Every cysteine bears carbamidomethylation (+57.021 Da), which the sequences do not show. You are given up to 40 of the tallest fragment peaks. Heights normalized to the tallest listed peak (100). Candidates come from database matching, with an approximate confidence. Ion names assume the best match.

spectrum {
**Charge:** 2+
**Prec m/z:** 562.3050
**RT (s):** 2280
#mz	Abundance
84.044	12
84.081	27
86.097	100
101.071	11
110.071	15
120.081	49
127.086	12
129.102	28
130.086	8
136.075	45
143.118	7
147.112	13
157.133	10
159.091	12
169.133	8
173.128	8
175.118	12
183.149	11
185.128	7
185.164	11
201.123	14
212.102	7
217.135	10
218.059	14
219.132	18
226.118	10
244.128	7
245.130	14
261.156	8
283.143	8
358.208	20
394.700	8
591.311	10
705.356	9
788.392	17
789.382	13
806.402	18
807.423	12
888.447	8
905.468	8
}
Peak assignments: y2 +LS (219.132); b2 +KD (244.128); b5 +LYA (591.311); b6 +N (705.356); b7 +T (806.402); b8 +V (905.468); y2-H2O (201.123); b2-H2O (226.118); b7-H2O (788.392); b7-NH3 (789.382); b7-H2O 2+ (394.700); b8-NH3 (888.447); imm. K-NH3 (84.081); imm. L/I (86.097); imm. Y (136.075)
Top candidate: KDLYANTVLS
Assignment confidence: confident
Mods: none
Precursor mass error: +3.0 ppm
Cleavages seen: 5 of 9
Precursor neutral mass: 1122.595 Da

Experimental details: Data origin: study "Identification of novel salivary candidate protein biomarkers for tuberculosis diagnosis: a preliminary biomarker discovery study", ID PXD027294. Material from Homo sapiens was analysed. Sample conditions: material: saliva. The peptides come from proteins digested with trypsin. MS/MS on Q Exactive, fragmentation by HCD.